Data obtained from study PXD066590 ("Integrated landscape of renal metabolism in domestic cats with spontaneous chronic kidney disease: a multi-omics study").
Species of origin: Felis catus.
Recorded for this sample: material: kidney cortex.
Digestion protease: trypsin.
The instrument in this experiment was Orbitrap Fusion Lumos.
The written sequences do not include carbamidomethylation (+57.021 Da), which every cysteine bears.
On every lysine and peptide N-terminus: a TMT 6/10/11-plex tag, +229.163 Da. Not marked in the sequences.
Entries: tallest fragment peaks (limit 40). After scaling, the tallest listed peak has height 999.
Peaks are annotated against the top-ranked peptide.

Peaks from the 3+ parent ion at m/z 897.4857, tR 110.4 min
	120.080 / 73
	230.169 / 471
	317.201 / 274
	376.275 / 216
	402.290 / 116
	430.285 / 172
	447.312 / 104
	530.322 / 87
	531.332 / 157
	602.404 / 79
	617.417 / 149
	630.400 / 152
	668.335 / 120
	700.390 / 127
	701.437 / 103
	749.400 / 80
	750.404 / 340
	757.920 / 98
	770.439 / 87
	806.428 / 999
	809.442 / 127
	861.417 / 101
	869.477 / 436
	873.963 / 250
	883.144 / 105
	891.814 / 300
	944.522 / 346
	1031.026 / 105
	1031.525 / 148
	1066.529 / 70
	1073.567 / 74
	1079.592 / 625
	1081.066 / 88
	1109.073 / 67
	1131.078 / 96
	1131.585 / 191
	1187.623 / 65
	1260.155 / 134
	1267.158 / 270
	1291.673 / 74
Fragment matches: 230.17 -> tag ion; 317.20 -> b1+; 376.28 -> y1+; 402.29 -> a2+; 430.29 -> b2+; 617.42 -> y4+; 891.81 -> parent-NH3+++; 1131.08 -> y18++; 1131.59 -> y18++ M+1; 1187.62 -> y19++
Candidate: SLLVM(+15.99)GRGYNYATCLEGALK
Chance of being right: 90%
Elemental formula: C113[13C]8H198N28[15N]2O34S2
Calculated mass: 2689.4337 Da
Precursor error: +0.6 ppm
Bond coverage: 4 of 19
Source protein: glutamine--fructose-6-phosphate transaminase (isomerizing) (MMUT, A0ABI7YJM9)
Location: 614-633
Likely also present: SITVAQDEGIRPNTTMEGLAK (3+, m/z 897.16): 447.31 -> y2+; 531.33 -> b3+; 630.40 -> b4+; 701.44 -> b5+; 944.52 -> b7+; 1073.57 -> b8+; 1079.59 -> y8+